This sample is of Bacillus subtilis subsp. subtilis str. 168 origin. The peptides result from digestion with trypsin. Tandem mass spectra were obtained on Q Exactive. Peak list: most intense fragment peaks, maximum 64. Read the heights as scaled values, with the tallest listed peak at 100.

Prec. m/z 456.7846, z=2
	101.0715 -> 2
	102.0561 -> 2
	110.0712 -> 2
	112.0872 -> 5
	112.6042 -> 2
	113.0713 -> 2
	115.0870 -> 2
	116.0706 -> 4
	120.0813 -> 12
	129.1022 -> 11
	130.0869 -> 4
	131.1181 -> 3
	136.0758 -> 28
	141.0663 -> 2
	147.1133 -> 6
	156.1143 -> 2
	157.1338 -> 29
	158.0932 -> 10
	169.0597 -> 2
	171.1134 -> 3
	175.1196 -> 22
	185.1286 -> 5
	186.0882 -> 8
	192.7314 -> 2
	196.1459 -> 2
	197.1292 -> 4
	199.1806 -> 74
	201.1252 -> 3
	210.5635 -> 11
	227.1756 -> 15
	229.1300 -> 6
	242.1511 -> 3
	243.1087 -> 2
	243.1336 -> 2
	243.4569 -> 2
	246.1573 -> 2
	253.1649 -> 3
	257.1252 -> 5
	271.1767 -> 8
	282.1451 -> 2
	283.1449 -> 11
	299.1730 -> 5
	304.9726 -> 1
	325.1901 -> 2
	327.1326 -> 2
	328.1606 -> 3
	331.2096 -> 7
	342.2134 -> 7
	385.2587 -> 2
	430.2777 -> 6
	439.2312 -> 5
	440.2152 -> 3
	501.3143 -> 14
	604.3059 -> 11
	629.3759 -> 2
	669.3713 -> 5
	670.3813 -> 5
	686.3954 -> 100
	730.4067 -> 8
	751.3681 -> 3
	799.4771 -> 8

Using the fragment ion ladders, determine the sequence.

A neutral mass of 911.555 Da follows from the precursor at m/z 456.7846 with charge 2+.

The y ions, taken from the C-terminus, build up from water plus a proton (19.018):
y1 175.1196: +156.1018 = R
y2 246.1573: +71.0377 = A
y4 430.2777: +184.1204 = a gap (could be A + L/I, in either order)
y5 501.3143: +71.0366 = A
y6 629.3759: +128.0616 = Q
y7 686.3954: +57.0195 = G
y8 799.4771: +113.0817 = L/I
From the last y ion up to MH+: 113.08 = L/I

These steps get as far as LLGQA[184.1204 Da]AR, leaving the gaps open. I and L are not distinguished.

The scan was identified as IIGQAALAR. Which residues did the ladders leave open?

- AL: calculated 184.121, observed 184.1204
The whole peptide comes to 911.555 Da, against 911.555 measured.

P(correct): 99%
Marked peaks:
  175.1196 y1
  246.1573 y2
  430.2777 y4
  501.3143 y5
  629.3759 y6
  686.3954 y7
  799.4771 y8
  227.1756 b2
  158.0932 y1-NH3
  229.1300 y2-NH3
  342.2134 y3-NH3
  669.3713 y7-NH3
  199.1806 a2
  157.1338 internal AL-CO
  171.1134 internal IG
  185.1286 internal AL
  186.0882 internal GQ
  257.1252 internal GQA
  299.1730 internal IGQ
  328.1606 internal GQAA
  101.0715 imm Q
  112.0872 imm R-NH3